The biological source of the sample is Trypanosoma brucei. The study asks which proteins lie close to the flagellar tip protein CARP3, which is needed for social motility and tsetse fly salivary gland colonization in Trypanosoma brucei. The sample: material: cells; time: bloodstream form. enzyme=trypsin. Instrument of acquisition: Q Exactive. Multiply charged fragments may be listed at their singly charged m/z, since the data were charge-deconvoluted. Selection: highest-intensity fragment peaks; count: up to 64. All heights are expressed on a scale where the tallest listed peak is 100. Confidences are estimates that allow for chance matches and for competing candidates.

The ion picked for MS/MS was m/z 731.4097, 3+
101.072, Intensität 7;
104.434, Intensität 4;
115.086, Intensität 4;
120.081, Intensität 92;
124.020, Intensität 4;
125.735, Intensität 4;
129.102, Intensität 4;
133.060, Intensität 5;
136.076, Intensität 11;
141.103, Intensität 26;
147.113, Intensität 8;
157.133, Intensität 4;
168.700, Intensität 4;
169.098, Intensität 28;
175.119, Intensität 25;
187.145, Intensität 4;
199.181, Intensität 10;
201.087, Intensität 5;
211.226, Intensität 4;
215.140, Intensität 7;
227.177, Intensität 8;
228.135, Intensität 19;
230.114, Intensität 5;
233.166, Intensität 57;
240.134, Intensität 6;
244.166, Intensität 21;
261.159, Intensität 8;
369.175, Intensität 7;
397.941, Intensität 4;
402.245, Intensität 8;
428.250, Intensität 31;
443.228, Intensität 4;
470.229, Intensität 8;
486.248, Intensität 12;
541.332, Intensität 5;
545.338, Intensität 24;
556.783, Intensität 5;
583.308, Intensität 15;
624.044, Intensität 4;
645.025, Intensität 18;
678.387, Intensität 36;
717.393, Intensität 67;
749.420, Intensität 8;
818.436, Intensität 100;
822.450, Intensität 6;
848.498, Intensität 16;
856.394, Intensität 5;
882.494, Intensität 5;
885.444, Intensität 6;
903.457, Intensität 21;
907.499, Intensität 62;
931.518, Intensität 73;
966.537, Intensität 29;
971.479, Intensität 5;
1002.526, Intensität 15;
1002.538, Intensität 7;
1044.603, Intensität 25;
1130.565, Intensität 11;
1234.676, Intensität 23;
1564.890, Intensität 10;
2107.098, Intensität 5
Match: FLPAAETLLQM(ox)IVAHLPSPK (0.99)
Error: -0.1 ppm; Intensity explained: 40%; Bond coverage: 10 of 19; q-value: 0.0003; Organism: Trypanosoma brucei; Precursor neutral mass: 2191.207 Da
Annotation:
120.081 → imm(F)
931.518 → b17^2+
233.166 → a2
678.387 → y6
428.250 → y4
966.537 → y18^2+
244.166 → y2
848.498 → y8
583.308 → internal PAAETL
749.420 → y7
261.159 → b2
147.113 → y1
369.175 → internal PAAE
101.072 → imm(Q)
240.134 → internal PAA
882.494 → y16^2+
541.332 → y5
129.102 → y1-H2O